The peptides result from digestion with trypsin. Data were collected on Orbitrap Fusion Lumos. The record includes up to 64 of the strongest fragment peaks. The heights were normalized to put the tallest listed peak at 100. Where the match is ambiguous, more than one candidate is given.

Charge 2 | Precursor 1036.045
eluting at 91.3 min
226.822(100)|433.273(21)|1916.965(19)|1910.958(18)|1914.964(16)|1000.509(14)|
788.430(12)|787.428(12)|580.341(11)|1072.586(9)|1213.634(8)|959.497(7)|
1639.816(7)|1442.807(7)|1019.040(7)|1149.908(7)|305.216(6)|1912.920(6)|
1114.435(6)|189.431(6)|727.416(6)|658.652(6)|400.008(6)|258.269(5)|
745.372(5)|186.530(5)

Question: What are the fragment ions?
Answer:
787.428 → y7
1213.634 → y11
433.273 → b1
580.341 → b2
727.416 → b3
959.497 → b5
1072.586 → b6
305.216 → cleaved tag
788.430 → y7 M+1

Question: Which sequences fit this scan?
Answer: [TMTpro]-QFFMTLPDELVEAAR
Estimated confidence: very strong
Other possibilities: none found

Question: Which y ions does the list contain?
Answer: y7 and y11.

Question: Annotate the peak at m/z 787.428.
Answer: The ion y7 accounts for m/z 787.428: the last 7 residues (ELVEAAR), charge 1+.

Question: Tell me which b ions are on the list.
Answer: b1, b2, b3, b5 and b6.

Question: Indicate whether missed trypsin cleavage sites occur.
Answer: Missed sites: 0.